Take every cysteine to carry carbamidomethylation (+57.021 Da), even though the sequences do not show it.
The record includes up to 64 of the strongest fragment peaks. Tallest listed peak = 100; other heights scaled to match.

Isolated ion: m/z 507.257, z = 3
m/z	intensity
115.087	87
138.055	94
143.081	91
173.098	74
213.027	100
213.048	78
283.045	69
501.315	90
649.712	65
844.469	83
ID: AALDSAM(ox)TGNAPTRK (confidence 0.60) or other (confidence 0.40)
Neutral mass: 1518.749 Da
Peak annotations:
143.081 b2+
501.315 y4+
115.087 a2+
844.469 y8+

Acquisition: Origin (species): Microbacterium sp. Sample details: strain: Viu2A. Protease for the digest: trypsin. The instrument used was Q Exactive HF.